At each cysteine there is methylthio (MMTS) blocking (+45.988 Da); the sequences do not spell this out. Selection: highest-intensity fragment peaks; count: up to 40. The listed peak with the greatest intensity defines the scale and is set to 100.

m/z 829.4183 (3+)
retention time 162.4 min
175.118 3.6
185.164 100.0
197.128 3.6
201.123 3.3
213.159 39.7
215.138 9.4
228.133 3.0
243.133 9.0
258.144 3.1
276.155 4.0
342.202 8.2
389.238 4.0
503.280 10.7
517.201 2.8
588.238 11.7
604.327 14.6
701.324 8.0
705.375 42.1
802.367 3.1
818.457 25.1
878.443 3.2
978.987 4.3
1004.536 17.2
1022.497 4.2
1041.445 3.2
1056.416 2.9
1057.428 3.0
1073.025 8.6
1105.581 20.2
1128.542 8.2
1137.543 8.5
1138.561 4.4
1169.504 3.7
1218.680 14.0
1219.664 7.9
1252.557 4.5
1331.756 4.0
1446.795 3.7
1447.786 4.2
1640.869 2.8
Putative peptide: VIETSSNN[+0.9840]GHDLLTWITTNLEK
P(correct): 95%
Chemical formula: C108H172N28O39
Cleavages seen: 17 of 21
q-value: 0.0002
Protein: AP-1 accessory protein LAA1 (LAA1, P39526)
Species: Saccharomyces cerevisiae
Neutral mass: 2485.233 Da
Residues the ladder does not order: V1-I2, S6-N7, G9-H10, E21-K22
Fragment matches: 185.16 (a2) | 197.13 (LT-H2O internal) | 213.16 (b2) | 215.14 (LT internal) | 228.13 (NL internal) | 243.13 (IE internal) | 258.14 (y2-H2O) | 276.16 (y2) | 342.20 (b3) | 389.24 (y3) | 503.28 (y4) | 604.33 (y5) | 705.38 (y6) | 818.46 (y7) | 878.44 (y15 2+) | 978.99 (y17 2+) | 1004.54 (y8) | 1022.50 (y18 2+) | 1073.03 (y19 2+) | 1105.58 (y9) | 1128.54 (y20-H2O 2+) | 1137.54 (y20 2+) | 1218.68 (y10) | 1331.76 (y11) | 1446.80 (y12) | 1447.79 (y12 iso1) | 1640.87 (y14)

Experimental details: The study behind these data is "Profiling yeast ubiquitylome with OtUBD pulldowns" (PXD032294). Source species: Saccharomyces cerevisiae. Experimental condition: material: whole cell lysate, affinity pulldown eluate; medium: YPD; time: mid-exponential phase. Protease: trypsin. The instrument was Q Exactive.